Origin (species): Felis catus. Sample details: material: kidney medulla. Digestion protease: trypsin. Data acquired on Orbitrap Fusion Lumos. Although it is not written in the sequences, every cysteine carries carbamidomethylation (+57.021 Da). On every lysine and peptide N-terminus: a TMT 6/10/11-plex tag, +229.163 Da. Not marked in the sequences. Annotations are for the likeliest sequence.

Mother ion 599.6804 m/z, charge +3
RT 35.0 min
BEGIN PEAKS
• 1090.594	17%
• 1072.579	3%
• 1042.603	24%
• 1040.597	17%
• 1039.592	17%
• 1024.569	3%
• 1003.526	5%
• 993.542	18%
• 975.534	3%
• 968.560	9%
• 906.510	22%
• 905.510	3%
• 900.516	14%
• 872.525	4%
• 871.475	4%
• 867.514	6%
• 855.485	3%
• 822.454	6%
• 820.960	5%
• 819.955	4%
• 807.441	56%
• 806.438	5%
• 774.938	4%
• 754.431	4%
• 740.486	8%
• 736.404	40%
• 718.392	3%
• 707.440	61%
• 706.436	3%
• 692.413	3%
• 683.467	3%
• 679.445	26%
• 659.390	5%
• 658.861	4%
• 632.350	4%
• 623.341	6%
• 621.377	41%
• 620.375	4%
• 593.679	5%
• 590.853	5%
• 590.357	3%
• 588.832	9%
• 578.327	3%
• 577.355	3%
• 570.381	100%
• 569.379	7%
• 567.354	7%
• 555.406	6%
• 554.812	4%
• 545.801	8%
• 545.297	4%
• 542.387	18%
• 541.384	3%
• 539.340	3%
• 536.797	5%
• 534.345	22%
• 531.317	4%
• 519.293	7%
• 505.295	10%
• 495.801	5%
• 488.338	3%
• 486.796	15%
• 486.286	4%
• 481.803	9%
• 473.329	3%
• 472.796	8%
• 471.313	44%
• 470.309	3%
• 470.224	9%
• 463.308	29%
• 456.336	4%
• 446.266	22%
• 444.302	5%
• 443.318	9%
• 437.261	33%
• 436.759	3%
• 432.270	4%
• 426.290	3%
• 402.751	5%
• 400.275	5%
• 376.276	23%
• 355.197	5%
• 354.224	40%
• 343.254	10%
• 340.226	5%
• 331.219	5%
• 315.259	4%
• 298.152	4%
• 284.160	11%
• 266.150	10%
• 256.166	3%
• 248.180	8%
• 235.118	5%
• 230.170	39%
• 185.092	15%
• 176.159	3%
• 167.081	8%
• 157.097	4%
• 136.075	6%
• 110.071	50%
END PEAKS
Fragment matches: 376.276 -> y1, 463.308 -> y2, 534.345 -> y3, 621.377 -> y4, 736.404 -> y5, 807.441 -> y6, 906.510 -> y7, 993.542 -> y8, 1090.594 -> y9, 545.801 -> y9^2+, 343.254 -> b1, 400.275 -> b2, 471.313 -> b3, 570.381 -> b4, 707.440 -> b5, 354.224 -> b5^2+, 402.751 -> b6^2+, 446.266 -> b7^2+, 495.801 -> b8^2+, 531.317 -> b9^2+, 588.832 -> b10^2+, 632.350 -> b11^2+, 718.392 -> y5-18, 975.534 -> y8-18, 1072.579 -> y9-18, 536.797 -> y9-18^2+, 437.261 -> b7-18^2+, 486.796 -> b8-18^2+, 623.341 -> b11-18^2+, 658.861 -> b12-18^2+, 315.259 -> a1, 443.318 -> a3, 542.387 -> a4, 679.445 -> a5, 593.679 -> prec-18^3+, 157.097 -> PS-28 internal, 167.081 -> PS-18 internal, 185.092 -> PS internal, 235.118 -> HP internal, 266.150 -> PSV-18 internal, 284.160 -> PSV internal, 355.197 -> PSVA internal, 470.224 -> PSVAD internal, 110.071 -> imm. H, 230.170 -> tag ion
Peptide call: LGAVHPSVADSASK
Confidence: almost certain, 99%
Calculated monoisotopic mass: 1796.0198 Da
Explained intensity: 74%
Backbone bonds with an ion: 13 of 13
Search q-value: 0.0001
Neutral mass: 1796.019 Da